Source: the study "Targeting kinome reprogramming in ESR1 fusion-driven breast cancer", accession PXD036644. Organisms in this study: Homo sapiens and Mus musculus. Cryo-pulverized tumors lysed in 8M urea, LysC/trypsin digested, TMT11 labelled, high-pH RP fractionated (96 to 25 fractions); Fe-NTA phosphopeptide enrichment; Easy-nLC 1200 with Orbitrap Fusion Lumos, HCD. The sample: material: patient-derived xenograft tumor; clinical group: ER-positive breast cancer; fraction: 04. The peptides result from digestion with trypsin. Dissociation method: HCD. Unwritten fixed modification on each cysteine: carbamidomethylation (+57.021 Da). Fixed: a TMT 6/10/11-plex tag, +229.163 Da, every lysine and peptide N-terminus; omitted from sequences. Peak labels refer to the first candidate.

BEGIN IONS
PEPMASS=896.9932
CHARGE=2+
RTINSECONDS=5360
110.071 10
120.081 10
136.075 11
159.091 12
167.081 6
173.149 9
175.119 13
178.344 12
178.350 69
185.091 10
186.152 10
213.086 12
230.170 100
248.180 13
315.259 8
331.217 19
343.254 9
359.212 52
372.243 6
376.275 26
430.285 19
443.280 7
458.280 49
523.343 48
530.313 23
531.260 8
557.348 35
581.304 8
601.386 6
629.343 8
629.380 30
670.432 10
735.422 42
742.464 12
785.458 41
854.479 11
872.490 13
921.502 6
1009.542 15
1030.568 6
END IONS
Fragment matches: 376.275 [y1] | 523.343 [y2] | 735.422 [y4] | 921.502 [y5] | 359.212 [b1] | 458.280 [b2] | 557.348 [b3] | 670.432 [b4] | 785.458 [b5] | 872.490 [b6] | 854.479 [b6-H2O] | 331.217 [a1] | 430.285 [a2] | 185.091 [PD-CO internal] | 213.086 [PD internal] | 120.081 [immonium F] | 159.091 [immonium W] | 230.170 [cleaved tag]
Interpretation: EVVLDSWPDFK
Confidence in the match: 99%
Error: -5.3 ppm | Cleavages seen: 9 of 10 | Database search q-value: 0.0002 | Source protein: Glycine N-acyltransferase-like protein 3 (GLYATL3, Q5SZD4) | Taxon: Homo sapiens